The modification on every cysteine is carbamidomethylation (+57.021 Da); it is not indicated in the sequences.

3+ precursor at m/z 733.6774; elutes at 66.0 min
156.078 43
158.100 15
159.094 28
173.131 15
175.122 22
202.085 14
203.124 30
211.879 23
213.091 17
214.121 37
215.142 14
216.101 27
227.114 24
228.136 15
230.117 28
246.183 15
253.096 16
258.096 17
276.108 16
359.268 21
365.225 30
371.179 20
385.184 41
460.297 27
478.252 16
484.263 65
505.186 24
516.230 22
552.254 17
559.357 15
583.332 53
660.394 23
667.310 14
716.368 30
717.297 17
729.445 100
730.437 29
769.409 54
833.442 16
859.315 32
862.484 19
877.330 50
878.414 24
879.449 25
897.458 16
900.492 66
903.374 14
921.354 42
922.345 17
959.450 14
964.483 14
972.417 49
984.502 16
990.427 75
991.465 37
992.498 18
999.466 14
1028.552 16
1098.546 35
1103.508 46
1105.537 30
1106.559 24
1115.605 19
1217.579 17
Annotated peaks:
246.183 → y2
359.268 → y3
729.445 → y6
365.225 → y6++
900.492 → y8
1028.552 → y9
1115.605 → y10
276.108 → b3
505.186 → b5
921.354 → b9
1098.546 → y10-NH3
258.096 → b3-H2O
371.179 → internal PCI
484.263 → internal PCIL
583.332 → internal PCILV
Hits: {"SGMNDPDFGYSQGNPCILVK": "90%"}
Modifications: only the fixed ones
Molecular formula: C94H143N25O32S2
Theoretical neutral mass: 2197.9772 Da
Matched intensity: 30%
Bonds covered: 9 of 19
From protein: Sodium/potassium-transporting ATPase subunit beta-3 (ATP1B3, P54709)
Location: 155-174
Species: Homo sapiens
Neutral mass: 2198.010 Da
Cleavage: one end was not made by the enzyme
Order not fixed by the main ion series: S1-M3, N4-D5, P6-G9, G13-N14, P15-I17, V19-K20

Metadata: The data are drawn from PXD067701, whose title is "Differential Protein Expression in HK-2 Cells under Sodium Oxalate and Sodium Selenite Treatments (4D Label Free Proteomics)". Species of origin: Homo sapiens. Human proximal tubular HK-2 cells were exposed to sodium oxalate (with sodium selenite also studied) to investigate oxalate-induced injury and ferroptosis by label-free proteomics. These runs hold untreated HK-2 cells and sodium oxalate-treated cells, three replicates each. Recorded for this sample: strain: HK-2; material: cells; treatment: sodium oxalate. Peptides were generated by digestion with trypsin. Acquisition: HCD on Q Exactive.